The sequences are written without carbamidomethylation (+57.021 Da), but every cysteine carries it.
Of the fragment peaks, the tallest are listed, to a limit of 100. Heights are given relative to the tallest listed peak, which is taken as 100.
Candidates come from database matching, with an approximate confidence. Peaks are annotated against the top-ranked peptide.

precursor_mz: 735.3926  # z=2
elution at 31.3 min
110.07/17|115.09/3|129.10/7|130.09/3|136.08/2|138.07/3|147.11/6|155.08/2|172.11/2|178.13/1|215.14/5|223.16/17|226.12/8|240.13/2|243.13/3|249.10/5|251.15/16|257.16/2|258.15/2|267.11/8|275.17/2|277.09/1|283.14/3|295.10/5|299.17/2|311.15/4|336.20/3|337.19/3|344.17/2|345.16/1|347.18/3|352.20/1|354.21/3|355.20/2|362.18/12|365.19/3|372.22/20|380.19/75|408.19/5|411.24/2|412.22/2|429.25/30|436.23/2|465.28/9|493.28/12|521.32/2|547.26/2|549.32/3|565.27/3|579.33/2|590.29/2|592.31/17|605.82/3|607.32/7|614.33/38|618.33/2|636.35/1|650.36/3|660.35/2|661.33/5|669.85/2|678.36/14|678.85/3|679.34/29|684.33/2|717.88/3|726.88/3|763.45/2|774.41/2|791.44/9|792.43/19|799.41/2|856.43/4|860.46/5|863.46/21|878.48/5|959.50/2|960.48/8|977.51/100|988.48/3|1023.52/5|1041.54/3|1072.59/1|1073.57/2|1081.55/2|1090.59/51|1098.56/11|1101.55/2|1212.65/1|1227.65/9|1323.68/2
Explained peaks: y1 147.11, y2 275.17, y3 372.22, y4 429.25, y5 592.31, y6 679.34, y7 792.43, y8 863.46, y9 977.51, y10 1090.59, y11 1227.65, y11^2 614.33, y12^2 678.85, b2 243.13, b3 380.19, b4 493.28, b5 607.32, b6 678.36, b7 791.44, b8 878.48, b9 1041.54, b10 1098.56, y1-18 129.10, y1-17 130.09, y2-18 257.16, y2-17 258.15, y3-18 354.21, y3-17 355.20, y4-18 411.24, y4-17 412.22, y9-18 959.50, y9-17 960.48, y10-18 1072.59, y10-17 1073.57, y11-17^2 605.82, y12-18^2 669.85, b3-18 362.18, b5-17 590.29, b6-18 660.35, b6-17 661.33, b7-17 774.41, b8-18 860.46, b9-18 1023.52, a2 215.14, a3 352.20, a4 465.28, a5 579.33, a6 650.36, a7 763.45, precursor-17^2 726.88, int GP 155.08, int HI-28 223.16, int PQ 226.12, int EH-18 249.10, int HI 251.15, int EH 267.11, int GPQ 283.14, int INA 299.17, int HIN 365.19, int HINA 436.23, Y immonium 136.08
Suggested sequence: LEHINALSYGPQK (99%)
Modifications: none
Molecular formula: C66H104N18O20
Theoretical neutral mass: 1468.7674 Da
Bonds covered: 12 of 12
From protein: Alanine--tRNA ligase (ALA1, A0A8S8ZG11)
Residues: 912-924
Organism: Sordaria macrospora
Order taken from the database: none

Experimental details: The biological source of the sample is Sordaria macrospora. Conditions of this sample: strain: R19027 (wild type); genotype: wild type; genome: PRJNA391581; material: mycelium; time: 7 days; medium: BMM liquid medium; method: trypsin digestion, pH 8. For digestion, trypsin was used.